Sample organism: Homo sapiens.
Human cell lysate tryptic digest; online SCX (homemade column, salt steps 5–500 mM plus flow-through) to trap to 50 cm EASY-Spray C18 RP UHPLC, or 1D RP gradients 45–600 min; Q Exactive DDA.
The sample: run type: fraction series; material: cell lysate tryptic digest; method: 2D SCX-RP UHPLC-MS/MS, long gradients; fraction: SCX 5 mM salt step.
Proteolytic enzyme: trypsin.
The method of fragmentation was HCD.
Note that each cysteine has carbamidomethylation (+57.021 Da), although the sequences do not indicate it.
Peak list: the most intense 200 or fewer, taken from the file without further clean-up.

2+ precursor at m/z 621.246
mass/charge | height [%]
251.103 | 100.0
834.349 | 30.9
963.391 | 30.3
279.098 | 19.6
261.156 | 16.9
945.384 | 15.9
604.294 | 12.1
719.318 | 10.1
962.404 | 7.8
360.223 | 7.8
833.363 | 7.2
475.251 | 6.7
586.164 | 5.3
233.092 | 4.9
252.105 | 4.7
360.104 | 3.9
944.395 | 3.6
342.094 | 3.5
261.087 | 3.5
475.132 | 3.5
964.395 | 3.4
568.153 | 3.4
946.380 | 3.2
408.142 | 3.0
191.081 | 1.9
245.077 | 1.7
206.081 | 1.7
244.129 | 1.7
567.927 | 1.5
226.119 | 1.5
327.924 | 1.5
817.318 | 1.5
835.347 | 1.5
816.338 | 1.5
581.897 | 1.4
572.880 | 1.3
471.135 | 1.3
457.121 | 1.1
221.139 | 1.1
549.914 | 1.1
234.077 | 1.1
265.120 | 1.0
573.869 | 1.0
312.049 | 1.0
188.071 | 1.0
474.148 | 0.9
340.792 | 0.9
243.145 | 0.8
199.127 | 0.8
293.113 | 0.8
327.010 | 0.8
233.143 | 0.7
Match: DYEN[+0.9840]DEDVNK
P(correct): 0.95
Chemical formula: C50H72N12O25 | Theoretical neutral mass: 1240.4732 Da | Intensity explained: 84% | Cleavages seen: 7 of 9 | Protein match: Trafficking protein particle complex subunit 3 (TRAPPC3, O43617) | Order not fixed by the main ion series: D1-Y2, N9-K10
Assignments: 243.145 (y2-H2O), 244.129 (y2-NH3), 245.077 (internal EN[+0.9840]), 251.103 (a2), 252.105 (a2 iso1), 261.087 (b2-H2O), 261.156 (y2), 265.120 (internal YE-CO), 279.098 (b2), 293.113 (internal YE), 342.094 (internal EN[+0.9840]D-H2O), 360.104 (internal EN[+0.9840]D), 360.223 (y3), 408.142 (b3), 475.132 (internal N[+0.9840]DED), 475.251 (y4), 604.294 (y5), 719.318 (y6), 816.338 (y7-H2O), 817.318 (y7-NH3), 834.349 (y7), 835.347 (y7 iso1), 945.384 (y8-H2O), 946.380 (y8-H2O iso1), 963.391 (y8), 964.395 (y8 iso1)